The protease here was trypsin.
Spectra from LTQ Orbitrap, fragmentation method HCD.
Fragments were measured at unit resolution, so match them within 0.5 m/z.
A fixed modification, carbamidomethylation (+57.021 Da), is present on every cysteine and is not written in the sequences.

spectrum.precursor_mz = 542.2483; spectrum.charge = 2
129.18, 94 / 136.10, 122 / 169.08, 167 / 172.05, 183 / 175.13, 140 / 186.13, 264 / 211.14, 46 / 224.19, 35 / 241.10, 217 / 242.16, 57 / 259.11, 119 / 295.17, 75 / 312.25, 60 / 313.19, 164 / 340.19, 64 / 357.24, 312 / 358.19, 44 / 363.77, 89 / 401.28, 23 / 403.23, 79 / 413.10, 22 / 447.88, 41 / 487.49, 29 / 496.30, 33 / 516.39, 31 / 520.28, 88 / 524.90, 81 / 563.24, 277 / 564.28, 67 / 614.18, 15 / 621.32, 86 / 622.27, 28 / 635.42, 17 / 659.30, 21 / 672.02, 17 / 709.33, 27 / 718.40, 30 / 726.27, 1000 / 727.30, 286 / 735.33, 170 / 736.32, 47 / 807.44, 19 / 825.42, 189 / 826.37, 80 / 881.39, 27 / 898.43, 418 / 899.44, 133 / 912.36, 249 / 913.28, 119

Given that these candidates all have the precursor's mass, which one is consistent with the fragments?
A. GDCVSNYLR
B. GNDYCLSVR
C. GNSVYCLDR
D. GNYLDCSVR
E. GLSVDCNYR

C. Count of matched b and y ions: 1 for A, 3 for B, 11 for C, 5 for D and 6 for E.

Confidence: 0.99
Fragment annotation: {"175.13": "y1", "403.23": "y3", "563.24": "y4", "726.27": "y5", "363.77": "y5++", "825.42": "y6", "413.10": "y6++", "912.36": "y7", "172.05": "b2", "259.11": "b3", "358.19": "b4", "709.33": "y5-NH3", "807.44": "y6-H2O", "241.10": "b3-H2O", "340.19": "b4-H2O", "881.39": "a8", "136.10": "immonium Y", "564.28": "y4 isotope", "727.30": "y5 isotope", "826.37": "y6 isotope", "913.28": "y7 isotope"}